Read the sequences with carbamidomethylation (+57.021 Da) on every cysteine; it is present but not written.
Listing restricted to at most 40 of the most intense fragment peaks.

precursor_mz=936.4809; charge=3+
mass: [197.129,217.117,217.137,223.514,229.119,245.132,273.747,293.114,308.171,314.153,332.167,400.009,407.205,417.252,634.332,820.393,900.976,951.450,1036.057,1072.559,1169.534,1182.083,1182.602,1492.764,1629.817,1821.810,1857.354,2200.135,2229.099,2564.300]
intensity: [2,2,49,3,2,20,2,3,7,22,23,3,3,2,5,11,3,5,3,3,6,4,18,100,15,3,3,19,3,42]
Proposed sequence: LMSLYESAIGLHPIIFAMGEAGVMTR
Estimated confidence: 90%
Chemical formula: C126H203N31O35S3 | Precursor error: -0.4 ppm | Matched intensity: 76% | From protein: 3-dehydroquinate dehydratase (aroD, A0A060HHF2) | Location: 162-187 | Residues whose order the peaks leave open: L1-M2, S7-L11, P13-I15, F16-A17, G19-E20, A21-V23, M24-R26
Fragment ions: 217.137 a2, 245.132 b2, 293.114 internal YE, 308.171 internal GLH, 314.153 b3-H2O, 332.167 b3, 407.205 y3, 634.332 y6, 820.393 y8, 951.450 y9, 1036.057 y20^2, 1169.534 y11, 1182.083 y22^2, 1492.764 y14, 1629.817 y15, 2200.135 y21

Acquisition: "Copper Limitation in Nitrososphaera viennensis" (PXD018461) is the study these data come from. Sample source (organism): Nitrososphaera viennensis EN76. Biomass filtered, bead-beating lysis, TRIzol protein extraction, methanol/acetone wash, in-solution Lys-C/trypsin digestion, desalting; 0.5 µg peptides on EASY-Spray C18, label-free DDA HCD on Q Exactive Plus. The sample: strain: EN76; material: cells; treatment: copper limitation (TETA chelator); time: 13 days; extract: TRIzol protein extract. Proteolysis: trypsin. Source instrument: Q Exactive Plus. The peak lists were processed by MaxQuant, which moves fragments of known charge to their 1+ m/z.